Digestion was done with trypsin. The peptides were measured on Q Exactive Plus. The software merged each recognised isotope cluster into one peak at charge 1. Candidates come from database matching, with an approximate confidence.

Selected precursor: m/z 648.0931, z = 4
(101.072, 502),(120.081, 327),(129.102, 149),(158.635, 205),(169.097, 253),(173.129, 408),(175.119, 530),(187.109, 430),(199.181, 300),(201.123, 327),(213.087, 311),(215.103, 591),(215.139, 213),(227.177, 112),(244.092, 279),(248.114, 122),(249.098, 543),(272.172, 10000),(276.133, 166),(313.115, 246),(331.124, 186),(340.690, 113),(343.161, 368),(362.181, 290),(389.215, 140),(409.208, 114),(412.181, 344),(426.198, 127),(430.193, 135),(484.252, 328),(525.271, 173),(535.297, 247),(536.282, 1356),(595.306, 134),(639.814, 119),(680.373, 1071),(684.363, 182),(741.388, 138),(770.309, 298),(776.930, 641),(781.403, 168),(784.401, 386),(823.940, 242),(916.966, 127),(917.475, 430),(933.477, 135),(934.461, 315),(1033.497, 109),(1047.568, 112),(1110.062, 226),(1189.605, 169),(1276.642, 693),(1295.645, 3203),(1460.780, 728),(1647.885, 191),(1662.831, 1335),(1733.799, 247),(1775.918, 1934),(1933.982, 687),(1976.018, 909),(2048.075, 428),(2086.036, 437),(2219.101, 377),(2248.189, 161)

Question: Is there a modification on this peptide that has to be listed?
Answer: None to report.

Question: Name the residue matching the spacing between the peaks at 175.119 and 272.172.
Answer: For a gap of 97.053, the match is proline (P), with residue mass 97.053.

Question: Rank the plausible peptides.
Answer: VDQSILTGESVSVIKHTDPVPDPR 0.99

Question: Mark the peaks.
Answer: imm Q at 101.072, int(SI-CO) at 173.129, y(1) at 175.119, a(2) at 187.109, int(IL-CO) at 199.181, int(SI) at 201.123, int(DP) at 213.087, b(2) at 215.103, int(LT) at 215.139, int(IL) at 227.177, int(DQ) at 244.092, y(2) at 272.172, int(DQS-H2O) at 313.115, int(DQS) at 331.124, y(6)++ at 340.690, b(3) at 343.161, int(DPVP) at 409.208, b(4)-H2O at 412.181, b(4) at 430.193, y(4) at 484.252, b(5)-H2O at 525.271, y(6) at 680.373, y(15)++ at 823.940, y(17)++ at 916.966, y(9) at 1033.497, y(13) at 1460.780, y(16) at 1775.918, y(18) at 1933.982

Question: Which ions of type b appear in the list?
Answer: b2, b3 and b4.